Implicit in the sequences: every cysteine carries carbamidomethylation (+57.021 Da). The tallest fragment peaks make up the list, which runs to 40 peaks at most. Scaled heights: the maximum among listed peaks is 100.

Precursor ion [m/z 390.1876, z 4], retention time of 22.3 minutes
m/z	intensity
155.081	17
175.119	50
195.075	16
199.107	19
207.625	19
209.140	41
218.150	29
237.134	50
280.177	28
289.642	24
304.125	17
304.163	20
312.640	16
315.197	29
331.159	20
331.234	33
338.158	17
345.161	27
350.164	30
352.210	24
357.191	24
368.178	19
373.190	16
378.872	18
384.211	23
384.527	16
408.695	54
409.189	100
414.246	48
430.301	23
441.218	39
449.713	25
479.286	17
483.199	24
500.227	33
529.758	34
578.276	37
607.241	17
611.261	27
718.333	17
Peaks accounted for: 175.119 y(1), 209.140 a(2), 237.134 b(2), 289.642 y(4)^2+, 304.163 y(2), 331.159 y(10)^4+, 345.161 y(5)-17^2+, 350.164 b(3)-18, 368.178 b(3), 408.695 y(6)-18^2+, 409.189 y(6)-17^2+, 441.218 y(3), 483.199 b(4), 529.758 y(8)-17^2+, 578.276 y(4), 611.261 b(5)
Candidate sequences:
1. HVMDQLQQHHER, 99%
Modified residues: none | Formula: C64H100N24O20S | Matched intensity: 52% | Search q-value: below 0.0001 | Organism: Cricetulus griseus | Neutral mass: 1556.721 Da | Stretches of unproven order: H1-V2, L6-Q8

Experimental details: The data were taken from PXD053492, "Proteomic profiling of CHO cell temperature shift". The biological material was derived from Cricetulus griseus. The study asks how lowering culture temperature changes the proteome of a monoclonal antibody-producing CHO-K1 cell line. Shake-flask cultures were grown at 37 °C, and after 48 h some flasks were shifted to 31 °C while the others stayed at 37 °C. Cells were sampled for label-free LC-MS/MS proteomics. Sample conditions: strain: CHO-K1 (monoclonal antibody producing); material: cells; medium: SFM-II; treatment: temperature shift to 31 °C. Digestion protease: trypsin. MS2 spectra: HCD, acquired on Orbitrap Eclipse.